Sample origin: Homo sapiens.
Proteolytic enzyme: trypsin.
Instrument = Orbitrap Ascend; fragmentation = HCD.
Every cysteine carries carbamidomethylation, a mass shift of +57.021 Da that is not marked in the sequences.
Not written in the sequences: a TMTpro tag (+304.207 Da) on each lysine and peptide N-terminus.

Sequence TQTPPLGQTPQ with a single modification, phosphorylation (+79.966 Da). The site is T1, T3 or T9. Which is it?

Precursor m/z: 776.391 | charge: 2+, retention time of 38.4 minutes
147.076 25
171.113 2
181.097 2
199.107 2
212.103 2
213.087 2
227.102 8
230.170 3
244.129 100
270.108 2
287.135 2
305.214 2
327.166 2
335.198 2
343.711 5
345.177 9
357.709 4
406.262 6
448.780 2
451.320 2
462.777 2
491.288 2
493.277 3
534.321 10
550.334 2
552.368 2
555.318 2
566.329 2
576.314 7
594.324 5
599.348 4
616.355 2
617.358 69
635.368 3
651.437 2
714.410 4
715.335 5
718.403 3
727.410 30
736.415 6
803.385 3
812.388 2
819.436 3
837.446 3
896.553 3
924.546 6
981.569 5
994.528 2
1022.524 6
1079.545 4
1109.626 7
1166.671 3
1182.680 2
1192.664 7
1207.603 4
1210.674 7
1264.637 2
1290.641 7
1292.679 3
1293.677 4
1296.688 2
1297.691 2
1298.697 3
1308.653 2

b1+ at 406.262 and b2+ at 534.321: consistent with T3, not with T1. T3, not T9, is consistent with y3+ at 345.177, b3+ at 715.335 and b6+ at 1022.524. T3 carries the modification: TQT(+79.97)PPLGQTPQ.

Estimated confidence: 99%
Ion assignments:
y1+	147.076
int LG	171.113
int TP-H2O	181.097
int TP	199.107
y2-NH3+	227.102
y2+	244.129
int GQT	287.135
whole tag	305.214
y3-H2O+	327.166
y3+	345.177
b1+	406.262
int PPLGQ	493.277
b2+	534.321
int PPLGQT	594.324
b3-H3PO4+	617.358
b4-H3PO4+	714.410
b3+	715.335
b4+	812.388
y8-H2O+	819.436
y8+	837.446
b6-H3PO4+	924.546
b7-H3PO4+	981.569
a6+	994.528
b6+	1022.524
b7+	1079.545
b8-H3PO4+	1109.626
b8+	1207.603
b9-H3PO4+	1210.674
b9-H2O+	1290.641
b9+	1308.653